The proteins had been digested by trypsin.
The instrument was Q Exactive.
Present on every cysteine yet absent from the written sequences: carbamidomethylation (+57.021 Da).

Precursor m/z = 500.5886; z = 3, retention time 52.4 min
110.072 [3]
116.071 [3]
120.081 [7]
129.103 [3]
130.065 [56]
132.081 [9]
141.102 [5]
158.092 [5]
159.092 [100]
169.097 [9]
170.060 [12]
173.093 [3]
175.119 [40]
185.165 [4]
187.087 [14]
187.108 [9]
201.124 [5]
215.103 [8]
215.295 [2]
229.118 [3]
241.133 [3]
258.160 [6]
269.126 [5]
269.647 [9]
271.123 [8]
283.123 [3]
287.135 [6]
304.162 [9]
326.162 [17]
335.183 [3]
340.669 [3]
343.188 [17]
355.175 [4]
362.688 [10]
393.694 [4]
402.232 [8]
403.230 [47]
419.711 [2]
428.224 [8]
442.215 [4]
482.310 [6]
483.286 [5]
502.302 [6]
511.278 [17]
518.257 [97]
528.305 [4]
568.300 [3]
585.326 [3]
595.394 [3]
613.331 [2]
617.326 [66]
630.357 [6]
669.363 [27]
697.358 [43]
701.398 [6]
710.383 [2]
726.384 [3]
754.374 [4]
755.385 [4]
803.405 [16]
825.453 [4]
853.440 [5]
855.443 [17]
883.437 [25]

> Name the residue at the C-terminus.
Arginine, written R.

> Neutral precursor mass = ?
By the relation M = (m/z − 1.00728) × 3, M is 1498.744 Da.

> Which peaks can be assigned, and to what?
175.119 → y1 +R
304.162 → y2 +E
403.230 → y3 +V
518.257 → y4 +D
617.326 → y5 +V
803.405 → y6 +W
343.188 → b2 +WR
511.278 → b4 +PA
697.358 → b5 +W
883.437 → b6 +W
158.092 → y1-NH3
287.135 → y2-NH3
393.694 → y6-NH3++
326.162 → b2-NH3
340.669 → b5-NH3++
483.286 → a4
669.363 → a5
855.443 → a6
141.102 → internal-PA-CO
169.097 → internal-PA
187.108 → internal-VD-CO
201.124 → internal-VE-CO
215.103 → internal-VD
229.118 → internal-VE
355.175 → internal-PAW
159.092 → imm W

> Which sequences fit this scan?
1. WRPAWWVDVER, firm, 99%

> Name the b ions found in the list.
b2, b4, b5 and b6.

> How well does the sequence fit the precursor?
Theory gives m/z 500.5896; the error is then -2.0 ppm.